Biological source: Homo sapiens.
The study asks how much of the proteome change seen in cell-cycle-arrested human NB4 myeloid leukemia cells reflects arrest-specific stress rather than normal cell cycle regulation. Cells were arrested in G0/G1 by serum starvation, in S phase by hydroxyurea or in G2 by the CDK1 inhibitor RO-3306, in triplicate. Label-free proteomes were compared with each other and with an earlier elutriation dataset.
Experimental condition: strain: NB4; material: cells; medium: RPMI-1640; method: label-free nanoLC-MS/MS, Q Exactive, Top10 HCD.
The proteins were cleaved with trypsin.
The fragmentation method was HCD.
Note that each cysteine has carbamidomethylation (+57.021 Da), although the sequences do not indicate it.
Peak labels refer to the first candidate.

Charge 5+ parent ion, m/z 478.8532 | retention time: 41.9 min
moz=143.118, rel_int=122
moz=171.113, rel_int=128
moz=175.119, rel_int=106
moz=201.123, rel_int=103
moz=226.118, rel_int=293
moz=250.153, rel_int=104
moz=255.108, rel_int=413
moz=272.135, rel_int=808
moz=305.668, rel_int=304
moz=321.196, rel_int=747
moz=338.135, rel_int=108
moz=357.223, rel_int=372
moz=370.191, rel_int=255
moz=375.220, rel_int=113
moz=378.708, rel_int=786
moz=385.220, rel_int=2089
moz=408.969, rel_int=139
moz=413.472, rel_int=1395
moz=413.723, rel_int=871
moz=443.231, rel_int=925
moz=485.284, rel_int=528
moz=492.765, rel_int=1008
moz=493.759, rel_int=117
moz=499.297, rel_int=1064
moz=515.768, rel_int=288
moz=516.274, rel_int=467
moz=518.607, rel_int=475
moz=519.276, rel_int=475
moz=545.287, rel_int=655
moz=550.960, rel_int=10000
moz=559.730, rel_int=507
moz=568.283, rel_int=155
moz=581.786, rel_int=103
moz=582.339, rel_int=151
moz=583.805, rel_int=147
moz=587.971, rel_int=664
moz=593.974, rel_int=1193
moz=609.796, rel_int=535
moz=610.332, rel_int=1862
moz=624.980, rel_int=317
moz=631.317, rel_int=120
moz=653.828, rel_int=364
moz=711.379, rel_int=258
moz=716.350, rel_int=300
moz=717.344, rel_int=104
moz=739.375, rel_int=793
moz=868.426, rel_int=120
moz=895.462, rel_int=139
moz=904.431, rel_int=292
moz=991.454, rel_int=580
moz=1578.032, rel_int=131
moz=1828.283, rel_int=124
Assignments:
* 175.119 = y1
* 226.118 = internal PQ
* 255.108 = b2-NH3
* 272.135 = b2
* 305.668 = b5^2
* 321.196 = y6^2
* 357.223 = a3
* 370.191 = b6^2
* 378.708 = y7^2
* 385.220 = b3
* 443.231 = y8^2
* 485.284 = y5
* 492.765 = y9^2
* 516.274 = b9-H2O^2
* 518.607 = y14^3
* 545.287 = b14^3
* 550.960 = y15^3
* 568.283 = internal PGREQ
* 582.339 = a5
* 593.974 = y16^3
* 610.332 = b5
* 653.828 = b11^2
* 711.379 = a6
* 739.375 = b6
* 868.426 = y8-NH3
Best match: DRLPQEPGREQVVEDRPVGGR isolated at M+1
Conf.: 0.90
Formula: C99H165N35O34
Matched intensity: 73%
Bond coverage: 12 of 20
Protein: Golgi membrane protein 1 (GOLM1, Q8NBJ4)
Residues: 268-288
Species: Homo sapiens
Measured neutral mass: 2389.230 Da (M+1 peak)